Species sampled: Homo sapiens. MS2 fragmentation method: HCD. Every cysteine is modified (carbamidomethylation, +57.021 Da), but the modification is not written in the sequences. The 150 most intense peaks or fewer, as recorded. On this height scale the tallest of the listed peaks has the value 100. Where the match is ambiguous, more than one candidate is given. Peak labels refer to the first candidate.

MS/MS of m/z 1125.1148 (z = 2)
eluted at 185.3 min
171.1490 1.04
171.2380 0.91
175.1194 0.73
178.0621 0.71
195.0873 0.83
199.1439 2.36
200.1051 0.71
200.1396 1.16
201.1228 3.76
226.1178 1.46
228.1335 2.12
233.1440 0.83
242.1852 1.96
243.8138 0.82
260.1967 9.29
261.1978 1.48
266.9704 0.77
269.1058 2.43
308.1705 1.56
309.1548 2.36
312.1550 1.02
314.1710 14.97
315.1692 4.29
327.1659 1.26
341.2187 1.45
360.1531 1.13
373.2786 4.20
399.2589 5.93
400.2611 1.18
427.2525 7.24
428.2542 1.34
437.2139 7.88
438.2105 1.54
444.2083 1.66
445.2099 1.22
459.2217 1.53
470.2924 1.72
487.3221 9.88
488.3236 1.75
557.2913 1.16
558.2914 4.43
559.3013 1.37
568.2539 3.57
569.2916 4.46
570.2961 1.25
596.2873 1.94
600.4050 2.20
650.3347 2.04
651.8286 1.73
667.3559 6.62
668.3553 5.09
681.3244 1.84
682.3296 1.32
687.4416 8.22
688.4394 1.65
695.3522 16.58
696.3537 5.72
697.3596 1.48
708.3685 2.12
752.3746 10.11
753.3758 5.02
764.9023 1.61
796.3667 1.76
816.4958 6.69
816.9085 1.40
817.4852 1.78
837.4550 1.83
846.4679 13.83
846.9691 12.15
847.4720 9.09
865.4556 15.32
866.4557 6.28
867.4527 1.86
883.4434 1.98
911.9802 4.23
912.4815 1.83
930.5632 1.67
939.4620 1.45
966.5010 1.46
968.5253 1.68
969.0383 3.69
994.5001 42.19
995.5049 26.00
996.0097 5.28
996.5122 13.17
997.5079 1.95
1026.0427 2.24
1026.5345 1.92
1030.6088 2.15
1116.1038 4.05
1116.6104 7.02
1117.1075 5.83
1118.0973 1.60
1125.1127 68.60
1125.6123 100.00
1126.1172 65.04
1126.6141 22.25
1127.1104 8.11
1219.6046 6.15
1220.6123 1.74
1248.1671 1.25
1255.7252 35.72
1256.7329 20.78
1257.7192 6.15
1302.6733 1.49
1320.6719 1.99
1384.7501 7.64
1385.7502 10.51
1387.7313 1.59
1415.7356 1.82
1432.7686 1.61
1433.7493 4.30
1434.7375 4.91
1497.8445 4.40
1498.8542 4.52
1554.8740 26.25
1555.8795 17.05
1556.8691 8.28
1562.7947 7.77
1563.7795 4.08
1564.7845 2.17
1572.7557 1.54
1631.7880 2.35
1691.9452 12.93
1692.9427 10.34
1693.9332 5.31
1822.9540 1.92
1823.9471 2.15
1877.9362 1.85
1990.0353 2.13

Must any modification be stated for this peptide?
No.

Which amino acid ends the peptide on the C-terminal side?
K = lysine.

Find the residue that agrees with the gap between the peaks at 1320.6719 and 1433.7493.
The peaks are 113.0774 apart, matching leucine or isoleucine (L/I) with residue mass 113.0841.

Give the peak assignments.
260.1967: y2 +LK; 373.2786: y3 +L; 487.3221: y4 +N; 600.4050: y5 +I; 687.4416: y6 +S; 816.4958: y7 +E; 1030.6088: y9 +TI; 1255.7252: y11 +PQ; 1384.7501: y12 +E; 1497.8445: y13 +L; 1554.8740: y14 +G; 1691.9452: y15 +H; 846.4679: y15++; 1822.9540: y16 +M; 911.9802: y16++; 968.5253: y17++ +I; 1026.0427: y18++ +D; 199.1439: b2 +VV; 314.1710: b3 +D; 427.2525: b4 +I; 558.2914: b5 +M; 695.3522: b6 +H; 752.3746: b7 +G; 865.4556: b8 +L; 994.5001: b9 +E; 1219.6046: b11 +PQ; 1320.6719: b12 +T; 1433.7493: b13 +I; 1562.7947: b14 +E; 1990.0353: b18; 242.1852: y2-H2O; 470.2924: y4-NH3; 837.4550: y15-H2O++; 1302.6733: b12-H2O; 651.8286: b12-H2O++; 1415.7356: b13-H2O; 708.3685: b13-H2O++; 1631.7880: b15-H2O; 816.9085: b15-NH3++; 171.1490: a2; 399.2589: a4; 667.3559: a6; 966.5010: a9; 1116.1038: parent-H2O++; 1116.6104: parent-NH3++; 1125.1127: parent++; 195.0873: int(HG); 200.1396: int(IN-CO); 201.1228: int(SI); 226.1178: int(PQ); 228.1335: int(IN); 269.1058: int(MH); 308.1705: int(HGL); 309.1548: int(PQT-H2O); 327.1659: int(PQT); 341.2187: int(INL); 437.2139: int(HGLE); 444.2083: int(ESIN); 569.2916: int(PQTIE); 261.1978: y2 M+1; 400.2611: a4 M+1; 428.2542: b4 M+1; 488.3236: y4 M+1; 570.2961: int(PQTIE) M+1; 668.3553: a6 M+1; 688.4394: y6 M+1; 696.3537: b6 M+1; 697.3596: b6 M+2; 753.3758: b7 M+1; 846.9691: y15++ M+1; 847.4720: y15++ M+2; 866.4557: b8 M+1; 867.4527: b8 M+2; 912.4815: y16++ M+1; 995.5049: b9 M+1; 996.5122: b9 M+2; 997.5079: b9 M+3; 1117.1075: parent-NH3++ M+1; 1125.6123: parent++ M+1; 1126.1172: parent++ M+2; 1126.6141: parent++ M+3; 1220.6123: b11 M+1; 1256.7329: y11 M+1; 1385.7502: y12 M+1; 1498.8542: y13 M+1; 1555.8795: y14 M+1; 1692.9427: y15 M+1; 1693.9332: y15 M+2; 1823.9471: y16 M+1

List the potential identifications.
VVDIMHGLEPQTIESINLLK
Certainty: almost certain

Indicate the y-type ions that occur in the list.
y2, y3, y4, y5, y6, y7, y9, y11, y12, y13, y14, y15, y16, y17 and y18.

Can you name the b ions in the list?
b2, b3, b4, b5, b6, b7, b8, b9, b11, b12, b13, b14 and b18.

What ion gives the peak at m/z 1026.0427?
The signal at m/z 1026.0427 is annotated y18++: the last 18 residues (DIMHGLEPQTIESINLLK), charge 2+.

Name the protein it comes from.
Eukaryotic translation initiation factor 5B (EIF5B, O60841), residues 726 to 745.